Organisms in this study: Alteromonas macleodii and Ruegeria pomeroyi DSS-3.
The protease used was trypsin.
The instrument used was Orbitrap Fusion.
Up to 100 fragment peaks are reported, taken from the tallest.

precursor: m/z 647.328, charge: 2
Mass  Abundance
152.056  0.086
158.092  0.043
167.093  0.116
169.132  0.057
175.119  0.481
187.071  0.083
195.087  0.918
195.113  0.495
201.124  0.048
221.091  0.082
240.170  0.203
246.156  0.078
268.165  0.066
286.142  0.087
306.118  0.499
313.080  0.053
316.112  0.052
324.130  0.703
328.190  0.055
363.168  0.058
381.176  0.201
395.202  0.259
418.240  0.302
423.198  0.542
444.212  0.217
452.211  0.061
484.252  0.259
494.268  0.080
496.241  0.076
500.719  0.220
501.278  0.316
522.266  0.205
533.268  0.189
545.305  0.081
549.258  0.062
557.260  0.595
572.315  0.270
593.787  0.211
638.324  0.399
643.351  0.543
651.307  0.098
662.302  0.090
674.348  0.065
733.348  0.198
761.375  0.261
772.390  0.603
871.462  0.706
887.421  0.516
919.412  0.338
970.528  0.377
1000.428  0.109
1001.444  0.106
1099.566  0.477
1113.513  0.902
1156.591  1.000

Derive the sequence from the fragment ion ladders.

A neutral mass of 1292.641 Da follows from the precursor at m/z 647.328 with charge 2+.

In the y series, reading runs from the C-terminus and begins at water plus a proton (19.018):
y1 175.119: +156.101 = R
y? 501.278: +326.159 = an unresolved gap
y? 572.315: +71.037 = A
y? 643.351: +71.036 = A
y? 772.390: +129.039 = E
y? 871.462: +99.072 = V
y? 970.528: +99.066 = V
y? 1099.566: +129.038 = E
y? 1156.591: +57.025 = G
Between the last y ion and the whole peptide (MH+): 137.06 = H

The b ladder begins at 1.007 (a proton) and is read from the N-terminus:
b2 195.087: +194.080 = maybe G + H; order not shown
b3 324.130: +129.043 = E
b4 423.198: +99.068 = V
b5 522.266: +99.068 = V
b6 651.307: +129.041 = E

What the steps support is HGEVVEAA[gap 326.159]R; they leave the rest open.

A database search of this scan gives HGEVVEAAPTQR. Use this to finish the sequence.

Gap 326.159 -> PTQ (326.159)
Its calculated mass is 1292.647 Da, and the precursor gives 1292.641.

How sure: firm
Marked peaks: y1-NH3 = 158.092, a2 = 167.093, y1 = 175.119, int(GE) = 187.071, b2 = 195.087, b3-H2O = 306.118, b3 = 324.130, a4 = 395.202, b4 = 423.198, y4-NH3 = 484.252, a5 = 494.268, b10++ = 496.241, y4 = 501.278, b5 = 522.266, y5 = 572.315, precursor-H2O++ = 638.324, y6 = 643.351, b6 = 651.307, y7 = 772.390, y8 = 871.462, y9 = 970.528, y10 = 1099.566, y11 = 1156.591